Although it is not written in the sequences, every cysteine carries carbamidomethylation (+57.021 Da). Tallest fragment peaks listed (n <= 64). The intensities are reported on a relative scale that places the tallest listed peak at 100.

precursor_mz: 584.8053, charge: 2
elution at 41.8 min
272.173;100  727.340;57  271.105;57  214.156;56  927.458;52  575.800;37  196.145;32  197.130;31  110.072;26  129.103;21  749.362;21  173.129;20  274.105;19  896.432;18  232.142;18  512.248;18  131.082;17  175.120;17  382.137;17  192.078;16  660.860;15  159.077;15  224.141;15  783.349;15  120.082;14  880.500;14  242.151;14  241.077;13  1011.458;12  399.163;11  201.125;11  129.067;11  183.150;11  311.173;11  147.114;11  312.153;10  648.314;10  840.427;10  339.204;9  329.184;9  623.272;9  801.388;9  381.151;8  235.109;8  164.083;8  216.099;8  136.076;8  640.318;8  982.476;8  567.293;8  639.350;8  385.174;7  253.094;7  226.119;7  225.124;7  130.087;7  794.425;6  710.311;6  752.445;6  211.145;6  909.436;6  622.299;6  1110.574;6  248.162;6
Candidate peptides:
- QISLSQLQHD (0.99)
Mods: none; Precursor mass error: +6.5 ppm; Bond coverage: 6 of 9; Source protein: Disintegrin and metalloproteinase domain-containing protein 21 (ADAM21, Q9UKJ8); Measured neutral mass: 1167.596 Da; Order taken from the database: Q1-I2, S5-Q6, H9-D10
Identified fragments: 727.340 y6+ | 271.105 y2+ | 214.156 a2+ | 927.458 y8+ | 575.800 precursor-H2O++ | 110.072 imm(H) | 173.129 int IS-CO | 512.248 y4+ | 382.137 y3-NH3+ | 224.141 b2-H2O+ | 880.500 b8-H2O+ | 242.151 b2+ | 399.163 y3+ | 201.125 int IS | 311.173 b3-H2O+ | 312.153 b3-NH3+ | 840.427 y7+ | 329.184 b3+ | 381.151 y3-H2O+ | 216.099 int SQ | 639.350 b6-H2O+ | 253.094 y2-H2O+ | 225.124 b2-NH3+ | 710.311 y6-NH3+ | 622.299 y5-H2O+

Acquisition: The material is from Homo sapiens. Frag. method: HCD.